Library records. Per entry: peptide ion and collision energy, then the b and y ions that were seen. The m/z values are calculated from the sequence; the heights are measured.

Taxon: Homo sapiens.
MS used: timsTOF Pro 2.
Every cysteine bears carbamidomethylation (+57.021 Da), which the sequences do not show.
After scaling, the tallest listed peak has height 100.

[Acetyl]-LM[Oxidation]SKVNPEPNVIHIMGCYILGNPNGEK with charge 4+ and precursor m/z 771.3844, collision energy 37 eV
358.172 9 y7²⁺
414.714 7 y8²⁺
414.718 11 b7²⁺
617.333 5 b5
634.321 4 b11²⁺
661.314 3 y12²⁺
690.863 6 b12²⁺
715.337 100 y7
731.376 3 b6
783.376 2 y14²⁺
828.421 17 y8
828.428 15 b7
941.505 1 y9
989.981 5 b17²⁺
1054.524 2 b9
1071.513 1 b18²⁺
1128.051 31 y20²⁺
1128.055 13 b19²⁺
1176.577 3 y21²⁺
1184.597 5 b20²⁺
1318.655 2 b23²⁺

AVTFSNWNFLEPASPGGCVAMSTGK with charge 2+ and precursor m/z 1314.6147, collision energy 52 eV
305.182 65 y3
392.214 71 y4
506.261 85 b5
523.254 72 y5
594.292 48 y6
620.304 43 b6
806.383 100 b7
910.412 61 y9
920.426 83 b8
967.434 39 y10
1064.486 89 y11
1067.495 64 b9
1151.518 57 y12
1180.579 48 b10
1222.555 30 y13
1309.621 74 b11
1319.608 71 y14
1448.651 37 y15
1477.711 18 b13
1561.735 33 y16

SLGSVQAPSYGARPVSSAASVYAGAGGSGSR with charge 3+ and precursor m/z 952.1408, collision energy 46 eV
643.341 100 b7
882.406 24 y10
981.475 65 y11
1058.014 49 y23²⁺
1106.541 57 y24²⁺
1142.059 35 y25²⁺

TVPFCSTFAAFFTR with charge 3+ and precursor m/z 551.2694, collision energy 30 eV
423.235 48 y3
570.303 60 y4
641.341 100 y5
712.378 77 y6
859.446 62 y7
960.494 34 y8
1047.526 62 y9
1354.625 37 y11

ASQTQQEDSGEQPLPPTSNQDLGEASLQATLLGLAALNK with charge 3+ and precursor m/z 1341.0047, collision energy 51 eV
261.156 100 y2
888.369 61 b8
975.401 52 b9
1013.635 46 y10
1114.100 80 y22²⁺
1261.677 32 y25²⁺
1289.524 41 b12
1366.745 50 y27²⁺
1499.661 18 b14
1612.927 7 y16

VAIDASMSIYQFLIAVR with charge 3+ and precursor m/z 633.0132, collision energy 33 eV
458.309 81 y4
571.393 69 y5
718.461 86 y6
775.365 84 b8
846.520 100 y7
888.450 14 b9
1340.740 11 y11